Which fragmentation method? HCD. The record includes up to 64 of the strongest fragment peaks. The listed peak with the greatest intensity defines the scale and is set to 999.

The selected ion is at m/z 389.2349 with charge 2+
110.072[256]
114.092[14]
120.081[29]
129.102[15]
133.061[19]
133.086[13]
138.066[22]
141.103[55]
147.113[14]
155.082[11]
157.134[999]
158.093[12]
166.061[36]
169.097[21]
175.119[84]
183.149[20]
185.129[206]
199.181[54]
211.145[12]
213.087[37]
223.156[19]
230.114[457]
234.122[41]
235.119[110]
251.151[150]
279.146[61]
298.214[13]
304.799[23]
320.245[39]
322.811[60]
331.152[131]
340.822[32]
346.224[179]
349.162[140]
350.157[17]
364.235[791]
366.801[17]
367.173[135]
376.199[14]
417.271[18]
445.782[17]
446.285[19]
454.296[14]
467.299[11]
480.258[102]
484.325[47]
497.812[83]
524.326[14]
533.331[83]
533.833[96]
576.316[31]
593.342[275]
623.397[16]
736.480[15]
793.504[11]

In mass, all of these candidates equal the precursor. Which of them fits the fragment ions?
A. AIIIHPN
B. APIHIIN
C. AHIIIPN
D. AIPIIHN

Option A: AIIIHPN. In terms of matched b and y ions, the counts are 7 for A, 2 for B, 2 for C and 3 for D.

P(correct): 0.95
Fragment ions:
a2: 157.134
int IIH: 364.235
y2: 230.114
y5: 593.342
immonium H: 110.072
b2: 185.129
int IH: 251.151
y3-H2O: 349.162
y3: 367.173
int HP: 235.119
y4: 480.258
y2-NH3: 213.087
y5-NH3: 576.316
y1: 133.061
int IH-CO: 223.156
b3: 298.214